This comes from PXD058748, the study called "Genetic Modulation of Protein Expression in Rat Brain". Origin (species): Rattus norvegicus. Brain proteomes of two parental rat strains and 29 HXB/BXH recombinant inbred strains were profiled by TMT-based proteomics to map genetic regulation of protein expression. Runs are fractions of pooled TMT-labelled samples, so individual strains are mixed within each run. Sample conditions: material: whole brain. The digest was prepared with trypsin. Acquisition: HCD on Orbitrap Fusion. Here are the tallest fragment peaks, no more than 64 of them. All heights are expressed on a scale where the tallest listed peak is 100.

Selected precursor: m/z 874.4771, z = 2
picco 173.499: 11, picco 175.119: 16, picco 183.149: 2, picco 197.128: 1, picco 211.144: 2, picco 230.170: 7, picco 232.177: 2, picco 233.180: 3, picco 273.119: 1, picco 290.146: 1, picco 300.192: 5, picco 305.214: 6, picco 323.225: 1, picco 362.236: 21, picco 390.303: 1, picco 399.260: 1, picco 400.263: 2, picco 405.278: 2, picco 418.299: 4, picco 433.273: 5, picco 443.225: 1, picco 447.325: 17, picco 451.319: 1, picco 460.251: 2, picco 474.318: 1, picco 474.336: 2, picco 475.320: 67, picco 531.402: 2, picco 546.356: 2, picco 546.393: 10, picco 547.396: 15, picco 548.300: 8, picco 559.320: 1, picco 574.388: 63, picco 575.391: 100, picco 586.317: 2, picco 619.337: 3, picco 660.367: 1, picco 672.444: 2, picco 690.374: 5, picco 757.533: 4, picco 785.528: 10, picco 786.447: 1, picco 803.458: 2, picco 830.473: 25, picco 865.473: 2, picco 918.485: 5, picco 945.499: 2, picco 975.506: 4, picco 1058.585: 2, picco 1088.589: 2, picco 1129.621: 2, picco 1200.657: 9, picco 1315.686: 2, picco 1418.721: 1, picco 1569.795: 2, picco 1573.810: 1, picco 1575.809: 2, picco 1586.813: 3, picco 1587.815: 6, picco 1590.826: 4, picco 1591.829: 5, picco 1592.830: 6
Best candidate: [TMTpro]-QDAALDGITVAVDR (near certain, 99%)
Molecular formula: C68[13C]7H127N19[15N]2O26 | Monoisotopic mass: 1746.9437 Da | Matched intensity: 22% | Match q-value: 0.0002 | Source protein: Synaptosomal-associated protein 47 (Snap47, Q6P6S0) | Location: 390-403 | Organism: Rattus norvegicus
Fragment annotation:
picco 173.499: 11 = unknown, picco 175.119: 16 = y1, picco 183.149: 2 = unknown, picco 197.128: 1 = unknown, picco 211.144: 2 = unknown, picco 230.170: 7 = unknown, picco 232.177: 2 = unknown, picco 233.180: 3 = unknown, picco 273.119: 1 = y2-NH3, picco 290.146: 1 = y2, picco 300.192: 5 = unknown, picco 305.214: 6 = intact tag, picco 323.225: 1 = unknown, picco 362.236: 21 = unknown, picco 390.303: 1 = unknown, picco 399.260: 1 = unknown, picco 400.263: 2 = unknown, picco 405.278: 2 = a1, picco 418.299: 4 = unknown, picco 433.273: 5 = b1, picco 443.225: 1 = y4-NH3, picco 447.325: 17 = unknown, picco 451.319: 1 = unknown, picco 460.251: 2 = y4, picco 474.318: 1 = unknown, picco 474.336: 2 = unknown, picco 475.320: 67 = unknown, picco 531.402: 2 = unknown, picco 546.356: 2 = unknown, picco 546.393: 10 = unknown, picco 547.396: 15 = unknown, picco 548.300: 8 = b2, picco 559.320: 1 = y5, picco 574.388: 63 = unknown, picco 575.391: 100 = unknown, picco 586.317: 2 = unknown, picco 619.337: 3 = b3, picco 660.367: 1 = y6, picco 672.444: 2 = unknown, picco 690.374: 5 = b4, picco 757.533: 4 = unknown, picco 785.528: 10 = unknown, picco 786.447: 1 = unknown, picco 803.458: 2 = b5, picco 830.473: 25 = y8, picco 865.473: 2 = precursor-H2O++, picco 918.485: 5 = b6, picco 945.499: 2 = y9, picco 975.506: 4 = b7, picco 1058.585: 2 = y10, picco 1088.589: 2 = b8, picco 1129.621: 2 = y11, picco 1200.657: 9 = y12, picco 1315.686: 2 = y13, picco 1418.721: 1 = unknown, picco 1569.795: 2 = unknown, picco 1573.810: 1 = unknown, picco 1575.809: 2 = unknown, picco 1586.813: 3 = unknown, picco 1587.815: 6 = unknown, picco 1590.826: 4 = unknown, picco 1591.829: 5 = unknown, picco 1592.830: 6 = unknown